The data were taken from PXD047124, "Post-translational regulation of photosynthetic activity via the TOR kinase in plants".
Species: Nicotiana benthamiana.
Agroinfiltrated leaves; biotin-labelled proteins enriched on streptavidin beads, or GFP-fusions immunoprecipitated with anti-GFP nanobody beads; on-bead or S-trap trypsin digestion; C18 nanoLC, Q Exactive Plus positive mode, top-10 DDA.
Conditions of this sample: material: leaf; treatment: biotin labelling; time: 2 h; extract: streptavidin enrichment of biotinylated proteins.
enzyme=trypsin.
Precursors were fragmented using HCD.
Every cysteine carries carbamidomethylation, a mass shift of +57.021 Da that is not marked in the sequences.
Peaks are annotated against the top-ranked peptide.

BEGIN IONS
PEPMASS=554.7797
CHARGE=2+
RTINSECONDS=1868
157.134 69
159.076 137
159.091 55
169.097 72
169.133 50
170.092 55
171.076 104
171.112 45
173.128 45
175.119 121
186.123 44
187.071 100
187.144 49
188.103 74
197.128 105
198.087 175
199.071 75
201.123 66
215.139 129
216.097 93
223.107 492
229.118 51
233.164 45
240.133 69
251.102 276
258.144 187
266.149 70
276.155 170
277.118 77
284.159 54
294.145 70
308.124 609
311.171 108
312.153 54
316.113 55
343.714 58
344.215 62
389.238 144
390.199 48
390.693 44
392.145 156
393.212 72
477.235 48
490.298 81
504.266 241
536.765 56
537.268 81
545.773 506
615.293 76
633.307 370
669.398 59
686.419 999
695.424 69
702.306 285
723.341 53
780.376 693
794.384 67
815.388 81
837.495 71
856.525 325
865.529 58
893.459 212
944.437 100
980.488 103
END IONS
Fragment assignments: [(173.128, "int. SI-CO"), (188.103, "a2"), (198.087, "b2-H2O"), (199.071, "b2-NH3"), (201.123, "int. SI"), (216.097, "b2"), (229.118, "int. DI"), (258.144, "y2-H2O"), (276.155, "y2"), (277.118, "int. FE"), (311.171, "b3-H2O"), (312.153, "b3-NH3"), (389.238, "y3"), (390.199, "int. IFE"), (390.693, "y6^2"), (392.145, "int. FED"), (477.235, "int. SIFE"), (504.266, "y4"), (545.773, "prec-H2O^2"), (615.293, "y5-H2O"), (633.307, "y5"), (702.306, "b6-H2O"), (780.376, "y6"), (815.388, "b7-H2O"), (893.459, "y7"), (944.437, "b8-H2O"), (980.488, "y8")]
Proposed peptide: QSIFEDIEK (confidence 99%)
Mods: none | Error: +0.0 ppm | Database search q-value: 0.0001 | Measured neutral mass: 1107.545 Da | Order taken from the database: E8-K9
Another precursor seems to contribute: SYGLPVITTR, 2+, precursor 553.81. Ions: y1 175.119, b2 251.102, b3 308.124, y4 490.298, y6 686.419, y8 856.525